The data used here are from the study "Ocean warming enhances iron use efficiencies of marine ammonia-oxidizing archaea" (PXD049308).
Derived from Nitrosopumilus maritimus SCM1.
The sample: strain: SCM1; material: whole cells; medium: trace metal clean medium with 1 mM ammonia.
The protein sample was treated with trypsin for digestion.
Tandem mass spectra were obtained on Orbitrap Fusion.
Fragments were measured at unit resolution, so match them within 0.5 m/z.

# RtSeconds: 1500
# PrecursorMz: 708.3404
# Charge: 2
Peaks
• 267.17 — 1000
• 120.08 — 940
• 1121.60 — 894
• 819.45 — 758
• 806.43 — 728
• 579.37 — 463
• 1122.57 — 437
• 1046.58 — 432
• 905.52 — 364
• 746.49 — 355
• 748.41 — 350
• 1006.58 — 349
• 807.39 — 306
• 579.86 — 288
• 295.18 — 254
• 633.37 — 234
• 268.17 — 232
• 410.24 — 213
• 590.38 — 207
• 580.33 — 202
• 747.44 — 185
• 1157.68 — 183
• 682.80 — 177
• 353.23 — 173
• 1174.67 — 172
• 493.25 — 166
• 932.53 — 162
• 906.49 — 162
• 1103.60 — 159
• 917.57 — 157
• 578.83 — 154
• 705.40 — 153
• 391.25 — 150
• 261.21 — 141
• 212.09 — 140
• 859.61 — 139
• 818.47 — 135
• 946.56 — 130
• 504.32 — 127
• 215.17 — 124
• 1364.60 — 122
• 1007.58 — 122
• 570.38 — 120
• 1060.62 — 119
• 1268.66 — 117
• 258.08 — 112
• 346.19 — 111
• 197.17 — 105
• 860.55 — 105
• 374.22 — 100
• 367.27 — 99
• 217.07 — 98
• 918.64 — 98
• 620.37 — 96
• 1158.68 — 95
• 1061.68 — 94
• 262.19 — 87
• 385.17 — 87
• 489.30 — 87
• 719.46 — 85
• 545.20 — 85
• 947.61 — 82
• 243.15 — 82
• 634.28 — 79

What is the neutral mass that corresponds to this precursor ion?
1414.666 Da, the result of (m/z minus 1.00728) times 2.

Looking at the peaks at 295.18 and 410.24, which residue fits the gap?
The gap comes to 115.06. The residue that fits is aspartate (D), residue mass 115.03.

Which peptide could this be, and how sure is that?
FFDTVTDTNLDK - firm

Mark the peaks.
y2 (262.19), y4 (489.30), y5 (590.38), y6 (705.40), y6^2 (353.23), y7 (806.43), y8 (905.52), y9 (1006.58), y10 (1121.60), y11 (1268.66), b2 (295.18), b3 (410.24), y10-18 (1103.60), b4-18 (493.25), a2 (267.17), y7 isotope (807.39), y8 isotope (906.49), y9 isotope (1007.58), y10 isotope (1122.57)